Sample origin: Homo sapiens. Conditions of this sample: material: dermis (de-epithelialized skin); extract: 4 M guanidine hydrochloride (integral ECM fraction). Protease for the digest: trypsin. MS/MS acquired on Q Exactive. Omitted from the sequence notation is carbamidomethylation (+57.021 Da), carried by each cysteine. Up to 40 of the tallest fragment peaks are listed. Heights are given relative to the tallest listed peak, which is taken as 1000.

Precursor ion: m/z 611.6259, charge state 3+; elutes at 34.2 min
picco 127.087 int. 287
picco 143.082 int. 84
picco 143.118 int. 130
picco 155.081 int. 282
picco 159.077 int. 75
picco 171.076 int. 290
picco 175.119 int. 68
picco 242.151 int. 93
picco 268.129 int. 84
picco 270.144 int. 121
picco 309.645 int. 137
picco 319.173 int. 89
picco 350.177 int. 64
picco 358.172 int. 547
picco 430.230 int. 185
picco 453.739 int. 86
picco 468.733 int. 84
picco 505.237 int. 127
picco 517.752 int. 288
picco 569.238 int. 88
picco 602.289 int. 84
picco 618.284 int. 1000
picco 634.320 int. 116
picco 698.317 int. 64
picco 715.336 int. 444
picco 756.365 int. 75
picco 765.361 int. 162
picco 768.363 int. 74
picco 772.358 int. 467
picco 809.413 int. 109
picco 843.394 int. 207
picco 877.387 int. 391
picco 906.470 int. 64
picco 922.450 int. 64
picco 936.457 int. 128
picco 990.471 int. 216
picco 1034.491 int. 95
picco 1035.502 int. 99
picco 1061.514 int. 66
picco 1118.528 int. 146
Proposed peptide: GPP[Oxidation]GPMGPP[Oxidation]GLAGPP[Oxidation]GESGR - 0.35; or GPP[Oxidation]GP[Oxidation]MGPPGLAGPP[Oxidation]GESGR - 0.15; or GPP[Oxidation]GPM[Oxidation]GPPGLAGPP[Oxidation]GESGR - 0.10
The peaks do not settle the modification site.
Neutral mass: 1831.856 Da
Identified fragments (best match): 127.087 a2, 143.082 internal-P[Oxidation]G-CO, 155.081 b2, 171.076 internal-P[Oxidation]G, 175.119 y1, 242.151 internal-GLA, 268.129 b3, 309.645 y6²⁺, 319.173 y3, 358.172 y7²⁺, 505.237 y5, 618.284 y6, 698.317 y7-NH3, 715.336 y7, 772.358 y8, 843.394 y9, 877.387 b10, 990.471 b11, 1061.514 b12, 1118.528 b13